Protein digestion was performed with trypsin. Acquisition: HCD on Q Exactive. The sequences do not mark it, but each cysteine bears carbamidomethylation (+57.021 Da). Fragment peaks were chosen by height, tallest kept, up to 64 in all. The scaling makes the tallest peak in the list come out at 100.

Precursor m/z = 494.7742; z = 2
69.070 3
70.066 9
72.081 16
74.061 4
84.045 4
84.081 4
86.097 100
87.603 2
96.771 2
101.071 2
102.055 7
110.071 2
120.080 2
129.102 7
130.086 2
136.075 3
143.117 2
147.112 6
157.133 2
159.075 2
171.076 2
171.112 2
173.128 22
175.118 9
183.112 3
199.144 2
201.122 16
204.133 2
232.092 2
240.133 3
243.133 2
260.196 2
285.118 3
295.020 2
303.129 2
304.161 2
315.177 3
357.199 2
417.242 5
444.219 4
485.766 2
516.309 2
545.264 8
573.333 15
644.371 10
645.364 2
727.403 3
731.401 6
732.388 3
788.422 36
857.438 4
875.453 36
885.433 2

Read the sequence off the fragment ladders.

A neutral mass of 987.534 Da follows from the precursor at m/z 494.7742 with charge 2+.

y ladder, read from the C-terminal end, beginning with water plus a proton (19.018):
y1 175.118: +156.100 = R
y2 304.161: +129.043 = E
y3 417.242: +113.081 = L/I
y4 516.309: +99.067 = V
y5 573.333: +57.024 = G
y6 644.371: +71.038 = A
y7 731.401: +87.030 = S
y8 788.422: +57.021 = G
y9 875.453: +87.031 = S
What is left from the last y ion to MH+: 113.09 = L/I

ISGSAGVLER matches; calculated mass 987.535 Da. The masses do not tell L from I, so that choice is not read from the ladders.

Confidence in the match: 99%
Explained peaks:
imm. V: 72.081
imm. E-H2O: 84.045
imm. L/I: 86.097
imm. E: 102.055
internal-SA: 159.075
a2: 173.128
y1: 175.118
b2-H2O: 183.112
b2: 201.122
internal-SGS: 232.092
b3-H2O: 240.133
internal-LE: 243.133
internal-SGSA: 303.129
y2: 304.161
y7-H2O 2+: 357.199
y3: 417.242
precursor-H2O 2+: 485.766
y4: 516.309
y5: 573.333
y6: 644.371
y7: 731.401
y8: 788.422
y9-H2O: 857.438
y9: 875.453